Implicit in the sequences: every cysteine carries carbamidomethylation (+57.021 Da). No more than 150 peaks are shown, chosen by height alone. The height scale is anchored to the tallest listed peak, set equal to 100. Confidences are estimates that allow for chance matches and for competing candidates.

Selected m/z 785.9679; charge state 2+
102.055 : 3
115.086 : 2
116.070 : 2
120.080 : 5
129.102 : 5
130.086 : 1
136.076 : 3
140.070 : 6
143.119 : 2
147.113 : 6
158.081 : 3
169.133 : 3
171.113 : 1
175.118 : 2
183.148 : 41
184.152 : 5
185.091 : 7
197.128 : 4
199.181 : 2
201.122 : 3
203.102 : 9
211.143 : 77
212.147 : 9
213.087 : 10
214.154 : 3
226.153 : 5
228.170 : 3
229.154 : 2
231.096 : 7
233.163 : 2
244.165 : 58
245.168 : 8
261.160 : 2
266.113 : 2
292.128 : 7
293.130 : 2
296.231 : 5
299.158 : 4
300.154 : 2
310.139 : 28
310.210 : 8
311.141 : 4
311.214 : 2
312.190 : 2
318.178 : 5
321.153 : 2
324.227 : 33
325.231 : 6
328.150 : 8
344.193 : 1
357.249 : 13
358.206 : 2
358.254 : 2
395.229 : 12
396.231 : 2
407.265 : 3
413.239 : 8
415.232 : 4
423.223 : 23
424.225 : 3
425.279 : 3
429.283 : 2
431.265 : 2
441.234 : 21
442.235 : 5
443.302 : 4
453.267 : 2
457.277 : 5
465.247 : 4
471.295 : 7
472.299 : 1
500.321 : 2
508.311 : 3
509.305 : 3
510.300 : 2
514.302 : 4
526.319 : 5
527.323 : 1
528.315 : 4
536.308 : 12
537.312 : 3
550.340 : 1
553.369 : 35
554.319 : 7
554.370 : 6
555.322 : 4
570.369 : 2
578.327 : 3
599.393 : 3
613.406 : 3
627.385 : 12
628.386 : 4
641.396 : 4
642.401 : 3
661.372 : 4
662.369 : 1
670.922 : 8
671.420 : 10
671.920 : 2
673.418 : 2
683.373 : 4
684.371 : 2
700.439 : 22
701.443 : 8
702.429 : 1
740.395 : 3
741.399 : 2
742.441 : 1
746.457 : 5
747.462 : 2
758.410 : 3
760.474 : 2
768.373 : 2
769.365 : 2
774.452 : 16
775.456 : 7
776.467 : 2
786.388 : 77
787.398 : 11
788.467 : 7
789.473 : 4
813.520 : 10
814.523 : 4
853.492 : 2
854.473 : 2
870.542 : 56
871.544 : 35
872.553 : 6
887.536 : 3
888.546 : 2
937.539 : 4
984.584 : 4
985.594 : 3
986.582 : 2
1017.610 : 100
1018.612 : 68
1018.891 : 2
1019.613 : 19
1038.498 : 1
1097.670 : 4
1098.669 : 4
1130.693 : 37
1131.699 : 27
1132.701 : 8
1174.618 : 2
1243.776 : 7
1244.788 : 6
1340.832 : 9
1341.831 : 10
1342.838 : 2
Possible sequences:
* ETPLIFGLFPVLPK, probability 99%
Modifications: none
Elemental formula: C79H123N15O18
Explained intensity: 77%
Bond coverage: 11 of 13
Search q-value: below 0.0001
Neutral mass: 1569.921 Da
Residues the ladder does not order: E1-T2, P10-V11
Peak labels: 1017.610 y9; 211.143 internal PL; 1018.612 y9 13C; 244.165 y2; 870.542 y8; 183.148 internal PL-CO; 1130.693 y10; 553.369 y5; 871.544 y8 13C; 324.227 internal PLI; 310.139 b3-H2O; 1131.699 y10 13C; 423.223 b4-H2O; 700.439 y6; 441.234 b4; 1019.613 y9 13C2; 357.249 y3; 536.308 b5-H2O; 1341.831 y12 13C; 213.087 b2-H2O; 671.420 y12^2+ 13C; 813.520 y7; 212.147 internal PL 13C; 203.102 a2; 1340.832 y12; 1132.701 y10 13C2; 328.150 b3; 413.239 a4; 310.210 internal PVL; 701.443 y6 13C; 670.922 y12^2+; 245.168 y2 13C; 554.319 b5; 231.096 b2; 471.295 internal PLIF; 1243.776 y11; 872.553 y8 13C2; 554.370 y5 13C; 325.231 internal PLI 13C; 1244.788 y11 13C; 147.113 y1; 120.080 immonium F; 442.235 b4 13C; 226.153 y2-H2O; 318.178 internal IFG; 457.277 internal LFPV; 129.102 y1-H2O; 526.319 a5; 184.152 internal PL-CO 13C; 528.315 internal PLIFG; 641.396 internal PLIFGL; 683.373 b6-H2O; 555.322 b5 13C; 814.523 y7 13C; 197.128 internal PV; 311.141 b3-H2O 13C; 465.247 internal FGLF; 415.232 internal GLFP; 424.225 b4-H2O 13C; 169.133 internal PV-CO; 509.305 y9^2+; 758.410 b7; 537.312 b5-H2O 13C; 740.395 b7-H2O; 642.401 internal PLIFGL 13C; 102.055 a1; 407.265 y7^2+; 1342.838 y12 13C2; 312.190 internal TPL; 358.254 y3 13C; 431.265 internal LIFG; 300.154 a3; 233.163 internal IF-CO; 671.920 y12^2+ 13C2; 261.160 internal IF; 741.399 b7-H2O 13C; 684.371 b6-H2O 13C; 311.214 internal PVL 13C; 143.119 internal GL-CO; 472.299 internal PLIF 13C; 527.323 a5 13C; 130.086 y1-NH3; 344.193 internal FPV; 171.113 internal GL

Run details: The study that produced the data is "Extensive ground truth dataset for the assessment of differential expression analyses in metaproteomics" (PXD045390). Protease for the digest: trypsin. The instrument was Orbitrap Exploris 480, and the fragmentation method was HCD.